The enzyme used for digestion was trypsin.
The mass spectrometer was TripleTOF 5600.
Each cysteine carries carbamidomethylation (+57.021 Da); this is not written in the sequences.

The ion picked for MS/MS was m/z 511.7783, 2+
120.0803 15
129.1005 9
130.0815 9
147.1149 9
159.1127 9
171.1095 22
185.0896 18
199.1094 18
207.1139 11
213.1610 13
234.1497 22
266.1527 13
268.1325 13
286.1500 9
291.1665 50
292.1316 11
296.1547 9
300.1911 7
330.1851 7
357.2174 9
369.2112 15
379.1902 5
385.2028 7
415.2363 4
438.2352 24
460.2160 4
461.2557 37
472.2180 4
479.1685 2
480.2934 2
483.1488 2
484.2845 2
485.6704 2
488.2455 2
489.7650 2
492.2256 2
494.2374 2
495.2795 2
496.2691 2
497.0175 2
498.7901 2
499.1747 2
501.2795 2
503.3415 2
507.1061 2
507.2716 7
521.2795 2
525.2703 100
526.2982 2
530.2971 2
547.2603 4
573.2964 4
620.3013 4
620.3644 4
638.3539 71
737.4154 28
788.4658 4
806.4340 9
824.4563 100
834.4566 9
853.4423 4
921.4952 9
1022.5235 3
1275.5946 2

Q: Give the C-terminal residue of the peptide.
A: Lysine [K].

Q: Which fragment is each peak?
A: 147.1149 y1 +K; 291.1665 y3 +GS; 438.2352 y4 +F; 525.2703 y5 +S; 638.3539 y6 +I; 737.4154 y7 +V; 369.2112 y7++; 824.4563 y8 +S; 921.4952 y9 +P; 461.2557 y9++; 199.1094 b2 +TP; 385.2028 b4 +SV; 806.4340 y8-H2O; 268.1325 b3-H2O; 171.1095 a2; 213.1610 int VI; 292.1316 int SFG; 300.1911 int SVI; 120.0803 immonium F

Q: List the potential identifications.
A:
1) TPSVISFGSK: 99%

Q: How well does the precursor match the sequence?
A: Taking 511.7795 as the calculated m/z, the error equals -2.3 ppm.